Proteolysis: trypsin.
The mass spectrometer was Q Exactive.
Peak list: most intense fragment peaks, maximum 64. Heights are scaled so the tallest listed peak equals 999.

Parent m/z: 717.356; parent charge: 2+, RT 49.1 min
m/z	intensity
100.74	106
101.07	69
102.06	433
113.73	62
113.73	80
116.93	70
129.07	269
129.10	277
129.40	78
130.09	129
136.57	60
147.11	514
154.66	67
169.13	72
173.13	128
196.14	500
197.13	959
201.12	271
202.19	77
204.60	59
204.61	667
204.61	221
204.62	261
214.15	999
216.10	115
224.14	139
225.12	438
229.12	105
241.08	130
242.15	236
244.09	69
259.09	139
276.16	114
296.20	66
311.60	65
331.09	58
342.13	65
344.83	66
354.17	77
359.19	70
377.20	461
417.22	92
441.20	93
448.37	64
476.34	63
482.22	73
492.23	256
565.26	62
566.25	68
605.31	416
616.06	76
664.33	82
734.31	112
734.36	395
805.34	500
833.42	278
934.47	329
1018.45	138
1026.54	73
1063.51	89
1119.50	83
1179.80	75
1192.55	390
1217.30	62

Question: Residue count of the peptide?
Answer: Length: 12 residues.

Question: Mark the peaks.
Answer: y1 147.11 | y2 276.16 | y3 377.20 | y4 492.23 | y5 605.31 | y6 734.36 | y7 833.42 | y7++ 417.22 | y8 934.47 | y9 1063.51 | y10 1192.55 | b2 242.15 | y1-H2O 129.10 | y1-NH3 130.09 | y3-H2O 359.19 | b2-H2O 224.14 | b2-NH3 225.12 | b3-NH3 354.17 | b4-H2O 482.22 | a1 101.07 | a2 214.15 | TV-CO internal 173.13 | TV internal 201.12 | VE internal 229.12 | EE-H2O internal 241.08 | EE internal 259.09 | imm(E) 102.06

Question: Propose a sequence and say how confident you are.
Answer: QIEETVEIDTEK, very high

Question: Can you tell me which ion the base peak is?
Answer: m/z 214.15: a2, the first 2 residues (QI), charge 1+, minus CO.

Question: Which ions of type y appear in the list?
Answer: y1, y2, y3, y4, y5, y6, y7, y8, y9 and y10.

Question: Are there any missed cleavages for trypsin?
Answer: No missed sites.